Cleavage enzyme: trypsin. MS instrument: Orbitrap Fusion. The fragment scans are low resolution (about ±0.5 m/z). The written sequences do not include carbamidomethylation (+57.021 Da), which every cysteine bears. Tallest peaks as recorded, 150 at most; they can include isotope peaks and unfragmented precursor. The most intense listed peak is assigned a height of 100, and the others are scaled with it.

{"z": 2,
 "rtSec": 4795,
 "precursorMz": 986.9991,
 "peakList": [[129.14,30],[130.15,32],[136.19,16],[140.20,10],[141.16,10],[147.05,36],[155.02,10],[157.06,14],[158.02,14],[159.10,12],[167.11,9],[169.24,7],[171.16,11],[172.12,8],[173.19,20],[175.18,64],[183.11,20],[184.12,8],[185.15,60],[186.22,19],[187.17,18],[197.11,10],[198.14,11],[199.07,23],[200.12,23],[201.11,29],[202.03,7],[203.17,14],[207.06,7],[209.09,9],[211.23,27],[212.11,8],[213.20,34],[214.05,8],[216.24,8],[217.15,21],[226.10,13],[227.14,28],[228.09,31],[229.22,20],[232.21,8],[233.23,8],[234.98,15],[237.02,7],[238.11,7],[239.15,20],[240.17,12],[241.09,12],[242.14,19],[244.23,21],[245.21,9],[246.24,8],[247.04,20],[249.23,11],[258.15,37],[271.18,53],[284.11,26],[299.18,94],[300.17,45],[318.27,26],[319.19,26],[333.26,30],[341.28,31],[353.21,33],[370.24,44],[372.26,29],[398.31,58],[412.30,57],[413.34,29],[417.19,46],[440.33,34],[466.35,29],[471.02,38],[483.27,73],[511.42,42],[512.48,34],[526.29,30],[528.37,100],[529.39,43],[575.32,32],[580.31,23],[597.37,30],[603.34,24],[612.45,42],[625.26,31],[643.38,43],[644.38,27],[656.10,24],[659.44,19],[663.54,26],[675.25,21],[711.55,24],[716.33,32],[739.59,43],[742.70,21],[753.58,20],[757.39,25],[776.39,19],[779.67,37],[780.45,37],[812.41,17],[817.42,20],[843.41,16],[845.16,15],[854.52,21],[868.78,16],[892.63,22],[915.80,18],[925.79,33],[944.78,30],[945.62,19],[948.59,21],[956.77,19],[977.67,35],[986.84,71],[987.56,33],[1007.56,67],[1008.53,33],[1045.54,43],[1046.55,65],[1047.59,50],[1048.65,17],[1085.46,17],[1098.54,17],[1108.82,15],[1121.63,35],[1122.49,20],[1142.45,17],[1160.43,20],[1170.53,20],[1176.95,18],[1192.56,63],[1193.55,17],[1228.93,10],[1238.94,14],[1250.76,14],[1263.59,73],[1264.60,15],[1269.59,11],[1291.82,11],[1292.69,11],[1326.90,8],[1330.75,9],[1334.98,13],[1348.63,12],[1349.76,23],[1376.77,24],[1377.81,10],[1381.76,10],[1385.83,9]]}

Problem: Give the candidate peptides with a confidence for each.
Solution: INPSGGALAANPMFSAGLER (0.99)

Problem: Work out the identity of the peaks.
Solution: 175.18: y1, 228.09: b2, 412.30: b4, 417.19: y3, 526.29: b6, 580.31: b7-NH3, 597.37: b7, 948.59: b11-H2O, 1007.56: y9, 1008.53: y9 iso1, 1045.54: b12-H2O, 1121.63: y10, 1122.49: y10 iso1, 1192.56: y11, 1193.55: y11 iso1, 1263.59: y12, 1264.60: y12 iso1, 1376.77: y13, 1377.81: y13 iso1

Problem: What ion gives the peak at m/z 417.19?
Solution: At m/z 417.19: y3, corresponding to the last 3 residues (LER), charge 1+.

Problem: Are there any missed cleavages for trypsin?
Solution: No.

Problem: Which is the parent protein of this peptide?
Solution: Lipid transfer protein or keto acyl-CoA thiolase Ltp4 (MSMEI_5762, I7GF46), residues 300 to 319; number of other genes with the same peptide: 1.